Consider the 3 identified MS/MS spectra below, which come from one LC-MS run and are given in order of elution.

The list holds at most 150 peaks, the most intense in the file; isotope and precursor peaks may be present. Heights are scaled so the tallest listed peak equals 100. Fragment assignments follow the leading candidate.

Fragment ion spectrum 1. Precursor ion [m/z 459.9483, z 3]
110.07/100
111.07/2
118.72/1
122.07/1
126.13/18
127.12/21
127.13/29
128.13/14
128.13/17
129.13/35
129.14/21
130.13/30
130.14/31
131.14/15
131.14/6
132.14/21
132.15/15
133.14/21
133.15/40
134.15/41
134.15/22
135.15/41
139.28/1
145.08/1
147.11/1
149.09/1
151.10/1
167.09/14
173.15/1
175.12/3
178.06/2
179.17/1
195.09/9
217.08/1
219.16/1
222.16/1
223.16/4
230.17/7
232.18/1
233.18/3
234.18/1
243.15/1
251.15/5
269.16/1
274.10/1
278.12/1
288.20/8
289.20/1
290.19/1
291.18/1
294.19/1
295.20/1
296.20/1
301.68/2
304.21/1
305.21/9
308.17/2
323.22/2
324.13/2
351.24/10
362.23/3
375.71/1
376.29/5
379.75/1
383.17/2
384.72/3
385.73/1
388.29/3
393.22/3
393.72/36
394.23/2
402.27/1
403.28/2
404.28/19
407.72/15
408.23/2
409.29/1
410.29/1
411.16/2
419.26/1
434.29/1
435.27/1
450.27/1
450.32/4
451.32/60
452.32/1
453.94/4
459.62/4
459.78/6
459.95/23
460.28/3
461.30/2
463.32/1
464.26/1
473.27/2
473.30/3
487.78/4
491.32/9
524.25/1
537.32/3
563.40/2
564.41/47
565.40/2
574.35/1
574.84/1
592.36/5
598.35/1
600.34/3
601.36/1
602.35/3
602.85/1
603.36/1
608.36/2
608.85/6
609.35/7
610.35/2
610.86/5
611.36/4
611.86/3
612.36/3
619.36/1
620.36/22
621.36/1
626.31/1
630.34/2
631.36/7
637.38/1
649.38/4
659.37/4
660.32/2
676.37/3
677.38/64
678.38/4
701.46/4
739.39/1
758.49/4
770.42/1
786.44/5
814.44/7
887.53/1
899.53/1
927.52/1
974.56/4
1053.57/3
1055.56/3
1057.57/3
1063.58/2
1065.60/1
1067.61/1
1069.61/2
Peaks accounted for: 451.32: y1 +K(tmtpro), 564.41: y2 +L, 701.46: y3 +H, 351.24: y3++, 758.49: y4 +G, 379.75: y4++, 887.53: y5 +E, 974.56: y6 +S, 487.78: y6++, 404.28: b1 +(tmtpro)-V, 491.32: b2 +S, 620.36: b3 +E, 677.38: b4 +G, 814.44: b5 +H, 407.72: b5++, 927.52: b6 +L, 464.26: b6++, 434.29: y1-NH3, 435.27: y5-H2O++, 473.30: b2-H2O, 602.35: b3-H2O, 659.37: b4-H2O, 376.29: a1, 463.32: a2, 592.36: a3, 649.38: a4, 786.44: a5, 899.53: a6, 453.94: prec-H2O+++, 459.95: prec+++, 167.09: int GH-CO, 195.09: int GH, 217.08: int SE, 223.16: int HL-CO, 251.15: int HL, 274.10: int SEG, 308.17: int GHL, 324.13: int EGH, 411.16: int SEGH, 110.07: imm(H), 305.21: intact tag, 126.13: tag reporter, 127.12: tag reporter, 127.13: tag reporter, 128.13: tag reporter, 128.13: tag reporter, 129.13: tag reporter, 129.14: tag reporter, 130.13: tag reporter, 130.14: tag reporter, 131.14: tag reporter, 131.14: tag reporter, 132.14: tag reporter, 132.15: tag reporter, 133.14: tag reporter, 133.15: tag reporter, 134.15: tag reporter, 134.15: tag reporter, 135.15: tag reporter, 111.07: imm(H) M+1, 452.32: y1 M+1, 460.28: prec+++ M+1, 565.40: y2 M+1, 603.36: b3-H2O M+1, 621.36: b3 M+1, 678.38: b4 M+1
Call: (tmtpro)-VSEGHLK(tmtpro) - very high, 99%
Modifications: a TMTpro tag on the N-terminus and a TMTpro tag on K7 | Matched intensity: 81% | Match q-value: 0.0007

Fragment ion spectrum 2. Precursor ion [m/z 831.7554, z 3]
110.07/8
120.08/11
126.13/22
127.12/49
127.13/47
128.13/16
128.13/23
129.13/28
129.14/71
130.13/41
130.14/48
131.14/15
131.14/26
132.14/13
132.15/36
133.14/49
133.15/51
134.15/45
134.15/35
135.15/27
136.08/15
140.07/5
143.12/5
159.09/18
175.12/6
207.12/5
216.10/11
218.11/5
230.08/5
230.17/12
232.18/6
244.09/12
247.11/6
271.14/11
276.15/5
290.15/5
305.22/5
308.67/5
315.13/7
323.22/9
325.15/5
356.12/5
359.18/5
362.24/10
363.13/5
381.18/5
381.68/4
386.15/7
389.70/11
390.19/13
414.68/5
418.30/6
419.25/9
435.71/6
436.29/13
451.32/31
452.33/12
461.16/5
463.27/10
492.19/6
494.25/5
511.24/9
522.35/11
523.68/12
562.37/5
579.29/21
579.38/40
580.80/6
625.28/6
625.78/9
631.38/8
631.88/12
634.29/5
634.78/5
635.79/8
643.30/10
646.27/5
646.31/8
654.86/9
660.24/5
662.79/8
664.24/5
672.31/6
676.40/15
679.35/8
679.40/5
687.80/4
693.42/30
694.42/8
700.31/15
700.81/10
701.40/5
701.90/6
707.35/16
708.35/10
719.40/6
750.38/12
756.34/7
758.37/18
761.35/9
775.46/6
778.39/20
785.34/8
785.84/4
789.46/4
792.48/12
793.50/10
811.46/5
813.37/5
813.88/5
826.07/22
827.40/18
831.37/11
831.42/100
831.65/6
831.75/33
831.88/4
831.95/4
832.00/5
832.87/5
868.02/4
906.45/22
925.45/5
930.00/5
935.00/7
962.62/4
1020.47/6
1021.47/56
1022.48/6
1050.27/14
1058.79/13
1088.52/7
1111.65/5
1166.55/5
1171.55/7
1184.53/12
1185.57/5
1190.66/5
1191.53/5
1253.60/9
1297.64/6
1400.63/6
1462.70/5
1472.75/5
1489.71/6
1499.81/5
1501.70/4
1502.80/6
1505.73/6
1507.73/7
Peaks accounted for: 451.32: y1 +K(tmtpro), 522.35: y2 +A, 579.38: y3 +G, 693.42: y4 +N, 792.48: y5 +V, 654.86: y11++, 362.24: b1 +(tmtpro)-G, 419.25: b2 +G, 579.29: b3 +C(cam), 707.35: b4 +Q, 778.39: b5 +A, 906.45: b6 +Q, 1021.47: b7 +D, 1184.53: b8 +Y, 676.40: y4-NH3, 775.46: y5-NH3, 1190.66: y10-NH3, 761.35: b5-NH3, 679.35: a4, 831.42: prec+++, 216.10: int TGG, 271.14: int VNG, 315.13: int AQD, 359.18: int GMGI, 136.08: imm(Y), 126.13: tag reporter, 127.12: tag reporter, 127.13: tag reporter, 128.13: tag reporter, 128.13: tag reporter, 129.13: tag reporter, 129.14: tag reporter, 130.13: tag reporter, 130.14: tag reporter, 131.14: tag reporter, 131.14: tag reporter, 132.14: tag reporter, 132.15: tag reporter, 133.14: tag reporter, 133.15: tag reporter, 134.15: tag reporter, 134.15: tag reporter, 135.15: tag reporter, 452.33: y1 M+1, 694.42: y4 M+1, 708.35: b4 M+1, 831.75: prec+++ M+1, 1022.48: b7 M+1
Call: (tmtpro)-GGC(cam)QAQDYTGGMGIVNGAK(tmtpro) with an M+1 precursor - very high, 99%
Modifications: a TMTpro tag on the N-terminus, carbamidomethylation on C3 and a TMTpro tag on K19 | Matched intensity: 62% | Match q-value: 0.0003

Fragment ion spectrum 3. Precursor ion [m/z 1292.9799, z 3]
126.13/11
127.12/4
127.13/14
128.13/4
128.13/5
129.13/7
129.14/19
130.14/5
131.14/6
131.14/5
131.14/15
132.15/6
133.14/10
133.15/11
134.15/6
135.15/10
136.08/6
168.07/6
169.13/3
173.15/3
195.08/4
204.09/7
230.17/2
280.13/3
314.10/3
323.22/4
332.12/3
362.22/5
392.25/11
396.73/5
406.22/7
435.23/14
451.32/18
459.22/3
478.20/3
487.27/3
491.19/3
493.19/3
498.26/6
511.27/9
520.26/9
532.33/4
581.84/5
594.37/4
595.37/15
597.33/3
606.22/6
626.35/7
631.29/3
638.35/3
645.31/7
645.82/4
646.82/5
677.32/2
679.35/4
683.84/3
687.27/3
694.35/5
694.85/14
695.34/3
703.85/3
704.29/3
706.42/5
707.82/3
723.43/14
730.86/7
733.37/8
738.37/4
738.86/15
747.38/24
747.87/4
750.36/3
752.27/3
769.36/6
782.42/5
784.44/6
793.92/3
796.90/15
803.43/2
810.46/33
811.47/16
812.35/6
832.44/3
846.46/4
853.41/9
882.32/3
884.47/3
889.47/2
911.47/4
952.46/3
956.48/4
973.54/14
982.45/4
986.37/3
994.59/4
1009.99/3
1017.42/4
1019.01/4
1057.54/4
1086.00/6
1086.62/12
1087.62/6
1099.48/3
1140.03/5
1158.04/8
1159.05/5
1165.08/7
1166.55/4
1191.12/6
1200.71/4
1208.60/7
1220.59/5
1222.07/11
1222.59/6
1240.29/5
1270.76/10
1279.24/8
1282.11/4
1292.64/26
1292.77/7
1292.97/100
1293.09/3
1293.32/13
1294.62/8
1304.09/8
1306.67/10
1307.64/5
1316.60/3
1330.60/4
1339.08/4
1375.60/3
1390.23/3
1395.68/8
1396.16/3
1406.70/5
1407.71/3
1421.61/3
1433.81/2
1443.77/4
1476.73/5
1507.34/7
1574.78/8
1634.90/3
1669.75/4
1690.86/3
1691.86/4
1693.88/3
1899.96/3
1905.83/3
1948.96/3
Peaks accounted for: 451.32: y1 +K(tmtpro), 595.37: y3 +GS, 723.43: y4 +Q, 362.22: y4++, 810.46: y5 +S, 973.54: y6 +Y, 487.27: y6++, 1086.62: y7 +L, 1433.81: y10 +YAL, 392.25: b1 +(tmtpro)-S, 626.35: b3 +PH, 435.23: b5++ +WG, 956.48: b6 +S, 1057.54: b7 +T, 1220.59: b8 +Y, 1307.64: b9 +S, 1406.70: b10 +V, 703.85: b10++, 747.38: b11++ +S, 796.90: b12++ +V, 1691.86: b13 +V, 1019.01: b16++ +ETD, 1158.04: b18++ +YD, 1222.07: b19++ +Q, 1395.68: b22++ +YAL, 396.73: y5-H2O++, 911.47: y13-H2O++, 520.26: b7-H2O++, 645.31: b9-H2O++, 694.85: b10-H2O++, 738.37: b11-H2O++, 1574.78: b12-H2O, 1009.99: b16-H2O++, 1294.62: b20-H2O++, 1330.60: b21-NH3++, 1292.64: prec+++, 136.08: imm(Y), 126.13: tag reporter, 127.12: tag reporter, 127.13: tag reporter, 128.13: tag reporter, 128.13: tag reporter, 129.13: tag reporter, 129.14: tag reporter, 130.14: tag reporter, 131.14: tag reporter, 131.14: tag reporter, 131.14: tag reporter, 132.15: tag reporter, 133.14: tag reporter, 133.15: tag reporter, 134.15: tag reporter, 135.15: tag reporter, 695.34: b10-H2O++ M+1, 738.86: b11-H2O++ M+1, 811.47: y5 M+1, 1087.62: y7 M+1, 1292.97: prec+++ M+1, 1293.32: prec+++ M+2, 1407.71: b10 M+1
Call: (tmtpro)-SPHWGSTYSVSVVETDYDQYALLYSQGSK(tmtpro) with an M+1 precursor - very high, 99%
Modifications: a TMTpro tag on the N-terminus and a TMTpro tag on K29 | Matched intensity: 62% | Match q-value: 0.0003

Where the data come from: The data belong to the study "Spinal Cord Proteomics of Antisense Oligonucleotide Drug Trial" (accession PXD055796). This one is from Homo sapiens. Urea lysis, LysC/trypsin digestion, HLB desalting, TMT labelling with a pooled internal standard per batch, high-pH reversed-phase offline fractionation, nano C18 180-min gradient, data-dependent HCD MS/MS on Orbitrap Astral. Sample conditions: run type: fraction series; material: spinal cord tissue; extract: high-pH reversed-phase peptide fraction; fraction: 86. Peptides were generated by digestion with trypsin. The instrument was Orbitrap Astral, and the fragmentation method was HCD.